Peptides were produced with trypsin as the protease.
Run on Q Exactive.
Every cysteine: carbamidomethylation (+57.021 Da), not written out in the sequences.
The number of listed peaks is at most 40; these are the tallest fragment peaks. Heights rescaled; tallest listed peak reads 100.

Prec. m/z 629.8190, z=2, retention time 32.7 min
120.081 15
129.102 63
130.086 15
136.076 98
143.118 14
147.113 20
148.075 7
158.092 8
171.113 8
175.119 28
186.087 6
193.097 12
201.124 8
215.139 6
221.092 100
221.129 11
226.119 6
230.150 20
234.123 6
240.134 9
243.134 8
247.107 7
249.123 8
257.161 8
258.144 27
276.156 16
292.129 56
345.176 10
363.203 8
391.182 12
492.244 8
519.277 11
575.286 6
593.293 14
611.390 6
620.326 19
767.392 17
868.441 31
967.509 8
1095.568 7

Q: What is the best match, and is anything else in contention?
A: YGAVTFTKN[Deamidated]EK
Confidence: 0.99

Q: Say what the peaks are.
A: imm F = 120.081, y1-H2O+ = 129.102, y1-NH3+ = 130.086, imm Y = 136.076, internal AV-CO = 143.118, y1+ = 147.113, internal AV = 171.113, a2+ = 193.097, internal VT = 201.124, b2+ = 221.092, internal TF-CO = 221.129, internal TK = 230.150, internal TF = 249.123, y2-H2O+ = 258.144, y2+ = 276.156, b3+ = 292.129, internal TKN[Deamidated] = 345.176, y3+ = 391.182, b5+ = 492.244, y4+ = 519.277, y5+ = 620.326, y6+ = 767.392, y8+ = 967.509, y10+ = 1095.568